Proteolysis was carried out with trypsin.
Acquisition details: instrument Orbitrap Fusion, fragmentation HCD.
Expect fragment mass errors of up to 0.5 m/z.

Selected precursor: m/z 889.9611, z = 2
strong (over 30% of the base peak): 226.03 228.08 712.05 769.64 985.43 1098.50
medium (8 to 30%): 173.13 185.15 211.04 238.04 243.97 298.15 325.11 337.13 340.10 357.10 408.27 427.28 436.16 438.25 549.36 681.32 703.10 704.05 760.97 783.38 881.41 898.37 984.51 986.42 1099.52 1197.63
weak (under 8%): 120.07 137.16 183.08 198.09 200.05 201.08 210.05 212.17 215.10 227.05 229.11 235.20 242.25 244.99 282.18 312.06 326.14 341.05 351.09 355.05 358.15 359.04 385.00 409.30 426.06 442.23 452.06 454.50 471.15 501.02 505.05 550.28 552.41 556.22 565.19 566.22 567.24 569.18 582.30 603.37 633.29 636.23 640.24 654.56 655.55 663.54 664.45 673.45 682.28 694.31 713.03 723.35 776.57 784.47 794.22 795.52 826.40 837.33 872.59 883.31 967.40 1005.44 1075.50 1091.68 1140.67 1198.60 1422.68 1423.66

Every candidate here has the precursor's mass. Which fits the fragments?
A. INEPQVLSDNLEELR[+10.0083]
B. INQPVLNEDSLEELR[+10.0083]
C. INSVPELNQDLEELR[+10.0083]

A. Counting the matched b and y ions gives 21 for A, 12 for B and 8 for C.

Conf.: secure
Interpreted peaks:
712.05,y12++
985.43,y8+
1098.50,y9+
228.08,b2+
986.42,y8+ isotope
1099.52,y9+ isotope
357.10,b3+
898.37,y7+
783.38,y6+
298.15,y2+
185.15,y1+
681.32,b6+
427.28,y3+
436.16,b4-H2O+
211.04,b2-NH3+
1197.63,y10+
340.10,b3-NH3+
200.05,a2+
1198.60,y10+ isotope
967.40,y8-H2O+
556.22,y4+
358.15,b3+ isotope
784.47,y6+ isotope
210.05,b2-H2O+
565.19,b5-NH3+
1422.68,y12+
582.30,b5+